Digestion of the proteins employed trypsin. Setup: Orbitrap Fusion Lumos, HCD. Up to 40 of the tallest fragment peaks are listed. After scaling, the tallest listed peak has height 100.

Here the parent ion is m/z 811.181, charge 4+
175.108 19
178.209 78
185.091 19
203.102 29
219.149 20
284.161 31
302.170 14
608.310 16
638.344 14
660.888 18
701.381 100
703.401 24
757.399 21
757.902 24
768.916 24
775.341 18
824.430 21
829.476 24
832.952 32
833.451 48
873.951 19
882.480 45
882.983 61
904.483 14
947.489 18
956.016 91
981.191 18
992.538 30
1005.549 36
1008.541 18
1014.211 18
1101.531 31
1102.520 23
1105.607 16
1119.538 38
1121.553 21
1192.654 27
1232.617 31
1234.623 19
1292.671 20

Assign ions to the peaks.
175.108 a2, 185.091 b2-H2O, 203.102 b2, 284.161 b3-H2O, 302.170 b3, 701.381 y6, 768.916 y13++, 824.430 y14-NH3++, 829.476 y7, 832.952 y14++, 833.451 y14++ 13C, 882.480 y15++, 882.983 y15++ 13C, 956.016 y16++, 992.538 y8, 1005.549 y17++, 1101.531 b10-H2O, 1119.538 b10, 1192.654 y10, 1232.617 b11

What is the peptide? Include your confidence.
TTVMVKNEESLVFVQTDKSIYKPEQTVK (0.99)

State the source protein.
Alpha-2-macroglobulin (A2M, I0FKF5), residues 118 to 145 (not unique: other genes encoding it, 2).